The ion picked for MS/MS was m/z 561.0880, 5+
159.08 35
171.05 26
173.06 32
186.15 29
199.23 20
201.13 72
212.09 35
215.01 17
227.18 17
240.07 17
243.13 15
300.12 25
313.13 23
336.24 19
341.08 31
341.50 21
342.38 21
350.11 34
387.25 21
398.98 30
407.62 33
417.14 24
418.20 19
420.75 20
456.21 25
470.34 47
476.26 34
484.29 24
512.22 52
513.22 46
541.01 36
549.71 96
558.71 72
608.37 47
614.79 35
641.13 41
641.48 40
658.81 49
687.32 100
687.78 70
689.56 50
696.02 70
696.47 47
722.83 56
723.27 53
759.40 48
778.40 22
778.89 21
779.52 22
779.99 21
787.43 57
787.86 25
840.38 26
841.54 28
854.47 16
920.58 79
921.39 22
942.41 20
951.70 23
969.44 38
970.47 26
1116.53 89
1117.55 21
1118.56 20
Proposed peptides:
  TNK[Carbamidomethyl]QTSPPFGLEAGTVFELKEEGHK - low, 50%
  [Carbamidomethyl]-TNKQTSPPFGLEAGTVFELKEEGHK - very low, 30%
These differ only in where the modification sits.
Measured neutral mass: 2800.404 Da
Fragment ions, assuming the first:
171.05	y3++
201.13	b3++
300.12	y5++
341.08	y3+
407.62	b7++
420.75	y7++
456.21	b8++
470.34	y4+
558.71	y9++ or b10++
608.37	y10++
614.79	b11++
687.32	y12++
696.02	y19+++
722.83	y13++
778.40	y14-H2O++ or b21+++
787.43	y14++
840.38	y7+
969.44	y8+
970.47	y8+ iso1
1116.53	y9+
1117.55	y9+ iso1

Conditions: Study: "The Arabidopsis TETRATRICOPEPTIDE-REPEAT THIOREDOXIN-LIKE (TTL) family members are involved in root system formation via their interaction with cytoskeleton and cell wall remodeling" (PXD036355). The biological material was derived from Arabidopsis thaliana. The protein sample was treated with trypsin for digestion. Instrument used: Orbitrap Fusion. Fragments were measured at unit resolution, so match them within 0.5 m/z.